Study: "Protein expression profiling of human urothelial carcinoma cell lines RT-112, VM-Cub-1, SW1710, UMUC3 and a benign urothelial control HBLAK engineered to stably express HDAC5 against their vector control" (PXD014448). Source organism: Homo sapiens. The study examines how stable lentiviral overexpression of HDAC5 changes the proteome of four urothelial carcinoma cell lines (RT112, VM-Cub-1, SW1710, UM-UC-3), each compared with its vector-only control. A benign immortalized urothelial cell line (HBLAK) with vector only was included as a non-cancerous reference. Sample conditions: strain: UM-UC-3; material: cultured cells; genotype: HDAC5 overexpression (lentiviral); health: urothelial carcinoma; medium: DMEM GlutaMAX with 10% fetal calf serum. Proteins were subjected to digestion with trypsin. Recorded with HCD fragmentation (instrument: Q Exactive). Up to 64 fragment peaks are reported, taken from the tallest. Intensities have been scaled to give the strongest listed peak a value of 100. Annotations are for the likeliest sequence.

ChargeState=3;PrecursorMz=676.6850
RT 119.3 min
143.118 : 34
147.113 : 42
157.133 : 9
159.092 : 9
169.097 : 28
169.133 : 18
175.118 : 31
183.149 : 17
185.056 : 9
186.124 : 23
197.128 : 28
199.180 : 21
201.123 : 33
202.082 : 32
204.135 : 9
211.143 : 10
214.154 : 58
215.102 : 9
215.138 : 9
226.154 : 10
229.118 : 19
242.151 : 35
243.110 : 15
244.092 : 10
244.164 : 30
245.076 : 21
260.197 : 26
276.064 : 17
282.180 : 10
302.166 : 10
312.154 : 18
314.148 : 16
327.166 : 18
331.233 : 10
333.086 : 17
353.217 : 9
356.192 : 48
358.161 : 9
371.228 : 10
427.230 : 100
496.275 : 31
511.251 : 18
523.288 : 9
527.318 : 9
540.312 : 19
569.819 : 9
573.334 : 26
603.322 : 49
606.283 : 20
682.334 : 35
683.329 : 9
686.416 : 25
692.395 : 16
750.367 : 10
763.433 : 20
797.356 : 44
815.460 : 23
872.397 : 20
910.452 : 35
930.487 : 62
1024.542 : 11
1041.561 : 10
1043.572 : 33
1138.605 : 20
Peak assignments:
y1 +K	147.11
y2 +L	260.20
y3 +A	331.23
y5 +NQ	573.33
y6 +L	686.42
y7 +E	815.46
y8 +D	930.49
y9 +I	1043.57
b2 +(cam)-AL	242.15
b3 +N	356.19
b4 +A	427.23
b5 +L	540.31
b8 +C(cam)DG	872.40
b5-NH3	523.29
b6-H2O	682.33
b7-H2O	797.36
a2	214.15
int. ID-CO	201.12
int. ID	229.12
int. NQ	243.11
int. DE	245.08
int. C(cam)D	276.06
int. NQA	314.15
int. C(cam)DG	333.09
int. IDE	358.16
Candidates:
1. (cam)-ALNALC(cam)DGLIDELNQALK | 75%